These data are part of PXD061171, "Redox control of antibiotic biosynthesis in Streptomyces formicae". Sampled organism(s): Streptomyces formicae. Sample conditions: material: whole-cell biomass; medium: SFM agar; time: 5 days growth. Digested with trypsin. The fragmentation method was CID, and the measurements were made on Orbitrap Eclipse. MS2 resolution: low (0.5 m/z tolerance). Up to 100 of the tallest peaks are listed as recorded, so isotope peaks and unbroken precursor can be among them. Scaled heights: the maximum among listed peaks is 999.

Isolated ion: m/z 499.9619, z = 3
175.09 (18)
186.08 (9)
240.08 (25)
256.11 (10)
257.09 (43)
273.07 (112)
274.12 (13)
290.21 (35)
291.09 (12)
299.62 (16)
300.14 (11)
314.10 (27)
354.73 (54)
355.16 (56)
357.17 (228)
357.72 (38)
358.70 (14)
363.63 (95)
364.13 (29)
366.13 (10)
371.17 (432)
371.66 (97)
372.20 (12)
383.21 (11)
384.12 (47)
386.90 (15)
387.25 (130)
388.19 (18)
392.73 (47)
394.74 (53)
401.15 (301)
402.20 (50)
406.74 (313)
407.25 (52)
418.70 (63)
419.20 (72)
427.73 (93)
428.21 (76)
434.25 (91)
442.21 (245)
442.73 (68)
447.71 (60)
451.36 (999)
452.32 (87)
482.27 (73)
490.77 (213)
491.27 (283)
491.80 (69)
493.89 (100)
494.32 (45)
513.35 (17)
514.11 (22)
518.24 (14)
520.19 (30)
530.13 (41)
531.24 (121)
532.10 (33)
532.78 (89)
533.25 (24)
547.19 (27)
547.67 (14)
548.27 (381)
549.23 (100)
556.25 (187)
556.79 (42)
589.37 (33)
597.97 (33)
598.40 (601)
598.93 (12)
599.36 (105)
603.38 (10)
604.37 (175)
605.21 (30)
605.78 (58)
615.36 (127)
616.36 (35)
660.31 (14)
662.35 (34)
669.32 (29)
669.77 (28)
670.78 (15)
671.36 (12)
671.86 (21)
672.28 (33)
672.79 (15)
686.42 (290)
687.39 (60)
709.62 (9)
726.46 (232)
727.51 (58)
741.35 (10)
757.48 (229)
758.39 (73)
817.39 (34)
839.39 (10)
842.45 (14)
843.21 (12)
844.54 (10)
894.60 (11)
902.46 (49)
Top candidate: [TMTpro]-EIGHAALDVLR
ID confidence: 99%
Formula: C60[13C]7H113N17[15N]2O19 | Intensity explained: 36% | Bonds covered: 7 of 10 | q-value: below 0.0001 | Observed mass: 1496.864 Da | Order not fixed by the main ion series: I2-G3, L7-D8, V9-L10
Matched peaks:
y(5)-17	598.40
b(4)^2+	371.17
b(5)^2+	406.74
y(6)	686.42
b(6)^2+	442.21
y(7)	757.48
b(8)^2+	556.25
b(3)	604.37
y(3)	387.25
y(5)	615.36
b(1)	434.25
y(10)^2+	532.78
y(7) isotope	758.39
y(6) isotope	687.39
y(5) isotope	616.36
b(10)^2+	662.35
b(3) isotope	605.21
y(3) isotope	388.19